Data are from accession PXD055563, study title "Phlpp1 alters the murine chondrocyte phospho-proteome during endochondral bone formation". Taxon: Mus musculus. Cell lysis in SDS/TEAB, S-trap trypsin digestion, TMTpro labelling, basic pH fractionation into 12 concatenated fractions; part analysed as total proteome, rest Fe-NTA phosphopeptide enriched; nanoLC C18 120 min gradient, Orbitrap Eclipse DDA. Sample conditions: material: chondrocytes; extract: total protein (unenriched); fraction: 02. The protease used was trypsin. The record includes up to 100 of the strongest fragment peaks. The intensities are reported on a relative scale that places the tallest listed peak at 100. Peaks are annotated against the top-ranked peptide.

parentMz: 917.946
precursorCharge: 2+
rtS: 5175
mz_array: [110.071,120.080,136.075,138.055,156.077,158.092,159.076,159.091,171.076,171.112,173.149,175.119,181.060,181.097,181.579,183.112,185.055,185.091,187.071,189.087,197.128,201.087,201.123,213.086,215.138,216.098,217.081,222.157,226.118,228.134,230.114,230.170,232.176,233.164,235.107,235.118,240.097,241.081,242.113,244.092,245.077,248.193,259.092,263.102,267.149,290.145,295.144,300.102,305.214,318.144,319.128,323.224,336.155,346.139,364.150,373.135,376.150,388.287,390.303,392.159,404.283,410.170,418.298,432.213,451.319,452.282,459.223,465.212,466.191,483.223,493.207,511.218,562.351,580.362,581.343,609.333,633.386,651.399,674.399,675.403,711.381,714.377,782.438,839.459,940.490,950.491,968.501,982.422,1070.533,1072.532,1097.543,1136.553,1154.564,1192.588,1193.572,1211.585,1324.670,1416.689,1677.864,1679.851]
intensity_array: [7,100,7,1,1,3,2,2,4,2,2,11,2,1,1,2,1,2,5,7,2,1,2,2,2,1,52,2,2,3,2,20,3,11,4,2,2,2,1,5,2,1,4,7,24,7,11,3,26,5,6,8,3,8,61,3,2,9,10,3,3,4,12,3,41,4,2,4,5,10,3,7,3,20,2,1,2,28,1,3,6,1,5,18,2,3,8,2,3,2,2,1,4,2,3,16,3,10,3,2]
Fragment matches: Imm-F 120.080; internal GE-CO 159.076; internal IG 171.112; internal GE 187.071; a2 189.087; internal AE 201.087; b2 217.081; internal IGG 228.134; internal DF-CO 235.107; internal EE-H2O 241.081; internal GGE 244.092; internal EE 259.092; internal DF 263.102; internal FF-CO 267.149; internal FF 295.144; tag ion 305.214; a3 336.155; b3-H2O 346.139; b3 364.150; internal GGEE 373.135; internal DFF 410.170; y1 451.319; a4 483.223; b4-H2O 493.207; b4 511.218; y2-H2O 562.351; y2 580.362; y3-H2O 633.386; y3 651.399; y4 782.438; y5 839.459; y6-H2O 950.491; y6 968.501; y7 1097.543; y8-H2O 1136.553; y8 1154.564; y9-H2O 1193.572; y9 1211.585; y10 1324.670
Proposed peptide: TDFFIGGEEGMAEK(+304.21) (prob. 99%)
Monoisotopic mass: 1833.8780 Da | Matched intensity: 69% | Bond coverage: 12 of 13 | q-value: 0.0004 | Species: Mus musculus | Order not fixed by the main ion series: T1-D2